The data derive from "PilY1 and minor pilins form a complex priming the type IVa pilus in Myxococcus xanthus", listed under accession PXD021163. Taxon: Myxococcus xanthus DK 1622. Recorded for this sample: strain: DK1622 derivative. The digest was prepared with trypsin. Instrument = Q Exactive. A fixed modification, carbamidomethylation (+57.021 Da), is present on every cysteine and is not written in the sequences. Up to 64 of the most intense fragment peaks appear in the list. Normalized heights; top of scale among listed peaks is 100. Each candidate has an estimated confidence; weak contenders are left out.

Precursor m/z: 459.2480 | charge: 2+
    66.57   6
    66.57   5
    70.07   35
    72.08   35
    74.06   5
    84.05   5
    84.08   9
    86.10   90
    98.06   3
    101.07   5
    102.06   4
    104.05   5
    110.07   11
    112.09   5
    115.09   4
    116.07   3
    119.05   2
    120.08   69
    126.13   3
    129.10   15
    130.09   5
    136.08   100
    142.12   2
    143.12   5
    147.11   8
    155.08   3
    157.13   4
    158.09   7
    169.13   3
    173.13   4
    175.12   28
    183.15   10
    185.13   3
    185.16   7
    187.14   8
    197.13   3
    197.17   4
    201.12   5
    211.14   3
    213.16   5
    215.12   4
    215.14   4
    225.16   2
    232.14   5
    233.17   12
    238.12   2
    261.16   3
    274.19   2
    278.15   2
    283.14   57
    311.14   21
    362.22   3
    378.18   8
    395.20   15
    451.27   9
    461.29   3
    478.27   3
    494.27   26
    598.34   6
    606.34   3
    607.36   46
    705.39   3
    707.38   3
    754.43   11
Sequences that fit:
#1 YFIVYGR (confidence 99%)
Modified residues: none; Formula: C46H64N10O10; Monoisotopic mass: 916.4807 Da; Precursor mass error: +0.8 ppm; Matched intensity: 70%; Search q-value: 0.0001; Taxon: Myxococcus xanthus; Neutral mass: 916.481 Da
Assigned peaks:
ion	m/z
y1	175.12
y2	232.14
y3	395.20
y4	494.27
y5	607.36
y6	754.43
b2	311.14
y1-17	158.09
y2-17	215.12
y3-17	378.18
a2	283.14
int(IV-28)	185.16
int(IV)	213.16
int(FI-28)	233.17
int(FI)	261.16
Imm-V	72.08
Imm-L/I	86.10
Imm-R-17	112.09
Imm-F	120.08
Imm-Y	136.08